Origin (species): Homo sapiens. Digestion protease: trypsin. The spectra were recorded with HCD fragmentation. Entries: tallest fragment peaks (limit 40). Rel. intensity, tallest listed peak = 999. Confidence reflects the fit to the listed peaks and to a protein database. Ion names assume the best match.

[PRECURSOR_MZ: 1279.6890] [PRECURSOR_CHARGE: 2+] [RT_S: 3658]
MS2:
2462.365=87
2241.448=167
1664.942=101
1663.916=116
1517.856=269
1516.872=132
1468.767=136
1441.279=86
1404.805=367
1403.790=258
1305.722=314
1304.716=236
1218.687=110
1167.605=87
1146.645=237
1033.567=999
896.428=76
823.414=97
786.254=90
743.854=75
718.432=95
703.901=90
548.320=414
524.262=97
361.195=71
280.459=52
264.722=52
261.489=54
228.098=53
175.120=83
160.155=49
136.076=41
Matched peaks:
y1: 175.12
y2: 361.20
y3: 524.26
y5: 823.41
y7: 1033.57
y8: 1146.65
y10: 1304.72
y11: 1403.79
y12: 1516.87
y13: 1663.92
b3-H2O: 228.10
immonium Y: 136.08
y10 M+1: 1305.72
Rank 1: SSALFFGNAFIVSAIPIWLYWR 90%
Mods: none
Elemental formula: C128H180N28O28
Theoretical neutral mass: 2557.3522 Da
Mass error: +4.4 ppm
Intensity explained: 53%
Bonds covered: 10 of 21
Protein: Translocon-associated protein subunit gamma (SSR3, Q9UNL2)
Observed mass: 2557.363 Da
Order not shown by the fragments: S1-A9, S13-A14, P16-I17, W18-L19